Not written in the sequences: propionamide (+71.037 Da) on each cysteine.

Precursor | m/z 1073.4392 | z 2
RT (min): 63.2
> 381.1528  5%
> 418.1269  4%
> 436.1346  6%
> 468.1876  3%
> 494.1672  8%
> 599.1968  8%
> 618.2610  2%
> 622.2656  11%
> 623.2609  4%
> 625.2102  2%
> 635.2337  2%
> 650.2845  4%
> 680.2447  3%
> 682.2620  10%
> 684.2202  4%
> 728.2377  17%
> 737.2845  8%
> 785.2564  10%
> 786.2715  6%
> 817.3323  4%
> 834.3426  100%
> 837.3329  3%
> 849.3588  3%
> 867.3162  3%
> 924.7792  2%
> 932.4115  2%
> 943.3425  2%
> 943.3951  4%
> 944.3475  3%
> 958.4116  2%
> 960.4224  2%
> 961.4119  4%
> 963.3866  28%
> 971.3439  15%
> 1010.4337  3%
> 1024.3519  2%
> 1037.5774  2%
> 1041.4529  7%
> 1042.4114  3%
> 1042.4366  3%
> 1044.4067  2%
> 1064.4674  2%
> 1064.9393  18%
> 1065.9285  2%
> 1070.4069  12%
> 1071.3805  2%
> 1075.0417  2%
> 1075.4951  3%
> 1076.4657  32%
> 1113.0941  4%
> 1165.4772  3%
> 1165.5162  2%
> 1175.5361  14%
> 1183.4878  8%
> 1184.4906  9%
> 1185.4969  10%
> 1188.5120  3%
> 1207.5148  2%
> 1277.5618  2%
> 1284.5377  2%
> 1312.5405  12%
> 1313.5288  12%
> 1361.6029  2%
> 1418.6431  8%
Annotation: 622.2656 [y5], 737.2845 [y6 +D], 834.3426 [y7 +P], 963.3866 [y8 +E], 1076.4657 [y9 +L], 1175.5361 [y10 +V], 1361.6029 [y11 +W], 1418.6431 [y12 +G], 436.1346 [b3 +CSC], 599.1968 [b4 +Y], 728.2377 [b5 +E], 785.2564 [b6 +G], 971.3439 [b7 +W], 1070.4069 [b8 +V], 1183.4878 [b9 +L], 1312.5405 [b10 +E], 418.1269 [b3-18], 1165.4772 [b9-18], 943.3425 [a7], 1042.4114 [a8], 1284.5377 [a10], 1064.9393 [prec-17(2+)], 1184.4906 [b9 13C], 1185.4969 [b9 13C2]
First choice: CSCYEGWVLEPDGESCR
Chance of being right: 0.99
Could also be: none found
Calculated mass: 2144.8602 Da
Intensity explained: 70%
Backbone bonds with an ion: 10 of 16
From protein: Prolow-density lipoprotein receptor-related protein 1 (LRP1, Q07954)
Measured neutral mass: 2144.864 Da
Residues the ladder does not order: C1-C3, G13-R17

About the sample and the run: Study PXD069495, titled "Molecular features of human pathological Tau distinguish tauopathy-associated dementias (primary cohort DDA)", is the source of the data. The specimen is from Homo sapiens. Proteolytic enzyme: trypsin. The mass spectrometer used for acquisition was timsTOF Pro.